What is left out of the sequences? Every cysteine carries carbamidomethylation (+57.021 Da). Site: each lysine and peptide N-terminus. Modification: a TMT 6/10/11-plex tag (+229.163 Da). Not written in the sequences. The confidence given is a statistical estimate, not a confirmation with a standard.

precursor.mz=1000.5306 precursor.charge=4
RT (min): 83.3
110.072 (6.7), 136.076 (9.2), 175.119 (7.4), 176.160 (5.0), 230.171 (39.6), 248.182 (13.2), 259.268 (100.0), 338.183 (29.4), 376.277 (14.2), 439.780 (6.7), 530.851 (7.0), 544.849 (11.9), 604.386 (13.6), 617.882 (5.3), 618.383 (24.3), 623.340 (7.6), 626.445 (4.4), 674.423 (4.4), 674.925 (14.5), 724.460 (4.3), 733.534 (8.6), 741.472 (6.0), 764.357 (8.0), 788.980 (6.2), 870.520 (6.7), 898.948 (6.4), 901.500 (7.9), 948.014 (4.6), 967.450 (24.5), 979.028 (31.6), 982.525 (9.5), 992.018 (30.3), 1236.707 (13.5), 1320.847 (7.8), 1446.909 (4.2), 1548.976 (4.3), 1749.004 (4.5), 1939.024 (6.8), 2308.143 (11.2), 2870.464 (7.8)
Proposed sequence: YQKPLFIVENGLGAVDKVEEDGTIQDDYR (very likely)
Modifications: only the fixed ones
Calculated mass: 3998.1245 Da
Precursor mass error: -7.8 ppm
Explained intensity: 34%
Protein's organism: Bacillus subtilis
Order not fixed by the main ion series: Y1-K3, P4-L5, N10-D16, K17-D21, G22-D27
Identified fragments:
m/z 136.08: Y immonium
m/z 175.12: y1
m/z 230.17: cleaved tag
m/z 338.18: y2
m/z 439.78: b3++
m/z 544.85: b5++
m/z 618.38: b6++
m/z 674.93: b7++
m/z 724.46: b8++
m/z 788.98: b9++
m/z 898.95: y13++
m/z 967.45: y8

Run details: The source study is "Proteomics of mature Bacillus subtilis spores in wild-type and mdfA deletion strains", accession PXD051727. Source species: Bacillus subtilis PY79. Experimental condition: strain: PY79; material: mature spores; extract: high pH reversed-phase peptide fraction; fraction: 4. Proteolysis: trypsin. Instrument of acquisition: Orbitrap Fusion.